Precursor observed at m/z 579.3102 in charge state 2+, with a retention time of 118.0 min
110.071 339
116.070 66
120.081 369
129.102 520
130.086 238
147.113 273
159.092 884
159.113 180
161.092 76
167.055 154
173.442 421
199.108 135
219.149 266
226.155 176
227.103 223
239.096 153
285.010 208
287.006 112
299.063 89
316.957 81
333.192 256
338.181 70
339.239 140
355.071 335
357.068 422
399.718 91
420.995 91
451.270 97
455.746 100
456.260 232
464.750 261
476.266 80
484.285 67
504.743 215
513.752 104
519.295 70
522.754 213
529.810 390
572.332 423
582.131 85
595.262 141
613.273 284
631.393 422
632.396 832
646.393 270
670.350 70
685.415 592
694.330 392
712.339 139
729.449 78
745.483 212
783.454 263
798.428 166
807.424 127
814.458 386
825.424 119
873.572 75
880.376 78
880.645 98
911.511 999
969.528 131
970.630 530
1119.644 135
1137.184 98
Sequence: STWHTVIWK (0.99)
Modified residues: none
Chemical formula: C56H80N14O13
Cleavages seen: 7 of 8
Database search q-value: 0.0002
Protein: Protein MON2 homolog (MON2, Q7Z3U7)
Organism: Homo sapiens
Neutral mass: 1156.606 Da
Stretches of unproven order: S1-T2
Ion assignments:
110.071 339 imm. H
116.070 66 unknown
120.081 369 unknown
129.102 520 y1-H2O
130.086 238 y1-NH3
147.113 273 y1
159.092 884 imm. W
159.113 180 unknown
161.092 76 a2
167.055 154 unknown
173.442 421 unknown
199.108 135 unknown
219.149 266 unknown
226.155 176 unknown
227.103 223 unknown
239.096 153 unknown
285.010 208 unknown
287.006 112 unknown
299.063 89 unknown
316.957 81 unknown
333.192 256 y2
338.181 70 int HTV
339.239 140 unknown
355.071 335 unknown
357.068 422 unknown
399.718 91 unknown
420.995 91 unknown
451.270 97 int HTVI
455.746 100 unknown
456.260 232 unknown
464.750 261 unknown
476.266 80 y7-H2O++
484.285 67 unknown
504.743 215 unknown
513.752 104 unknown
519.295 70 unknown
522.754 213 unknown
529.810 390 unknown
572.332 423 unknown
582.131 85 unknown
595.262 141 b5-H2O
613.273 284 b5
631.393 422 unknown
632.396 832 unknown
646.393 270 y5
670.350 70 unknown
685.415 592 unknown
694.330 392 b6-H2O
712.339 139 b6
729.449 78 unknown
745.483 212 unknown
783.454 263 y6
798.428 166 unknown
807.424 127 unknown
814.458 386 unknown
825.424 119 b7
873.572 75 unknown
880.376 78 unknown
880.645 98 unknown
911.511 999 unknown
969.528 131 y7
970.630 530 unknown
1119.644 135 unknown
1137.184 98 unknown

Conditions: Taxon: Homo sapiens. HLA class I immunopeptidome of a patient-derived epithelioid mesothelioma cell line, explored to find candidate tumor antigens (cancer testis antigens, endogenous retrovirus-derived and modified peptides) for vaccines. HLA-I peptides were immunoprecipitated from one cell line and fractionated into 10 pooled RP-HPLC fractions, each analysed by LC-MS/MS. No protease digestion was performed before the peptides were measured. The measurements were made on Orbitrap Fusion.